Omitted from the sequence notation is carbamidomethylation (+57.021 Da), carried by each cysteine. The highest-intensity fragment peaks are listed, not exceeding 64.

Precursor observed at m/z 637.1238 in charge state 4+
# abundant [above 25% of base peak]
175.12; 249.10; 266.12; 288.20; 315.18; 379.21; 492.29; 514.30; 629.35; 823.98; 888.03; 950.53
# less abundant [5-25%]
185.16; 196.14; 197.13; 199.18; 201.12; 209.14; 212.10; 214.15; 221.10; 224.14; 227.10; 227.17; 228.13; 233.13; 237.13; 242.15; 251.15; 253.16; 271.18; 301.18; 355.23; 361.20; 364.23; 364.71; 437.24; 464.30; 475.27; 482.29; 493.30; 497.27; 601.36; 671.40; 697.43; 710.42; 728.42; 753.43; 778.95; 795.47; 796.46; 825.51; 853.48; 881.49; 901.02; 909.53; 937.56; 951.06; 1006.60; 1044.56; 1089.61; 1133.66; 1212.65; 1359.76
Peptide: HQIIHVK(carb)GGLSLIRPPLEPEIR (confidence 0.90)
Elemental formula: C115H193N35O30
Precursor mass error: +0.3 ppm
Matched intensity: 79%
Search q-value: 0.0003
Neutral mass: 2544.466 Da
Residues the ladder does not order: H1-Q2, G9-L10, S11-R14, P16-E18, P19-E20
Identified fragments:
- 175.12: y1
- 199.18: int(II-28)
- 201.12: int(LS)
- 209.14: int(HV-28)
- 214.15: int(QI-28)
- 227.10: int(EP)
- 227.17: int(II)
- 228.13: int(GGL)
- 237.13: int(HV)
- 242.15: int(QI)
- 249.10: b2-17
- 251.15: int(IH)
- 266.12: b2
- 271.18: y2-17
- 288.20: y2
- 315.18: b5^2
- 355.23: int(QII)
- 361.20: b3-18
- 364.23: int(IIH)
- 364.71: b6^2
- 379.21: b3
- 437.24: int(PPLE)
- 464.30: a4
- 475.27: b4-17
- 492.29: b4
- 497.27: y4-17
- 514.30: y4
- 601.36: y10-18^2
- 629.35: b5
- 710.42: y12^2
- 728.42: b6
- 753.43: b20^3
- 795.47: y14^2
- 823.98: y15^2
- 853.48: y7
- 901.02: y16-17^2
- 909.53: y16^2
- 950.53: y8
- 1089.61: y9-17

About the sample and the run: Proteins were digested with trypsin. Fragmentation was carried out by HCD.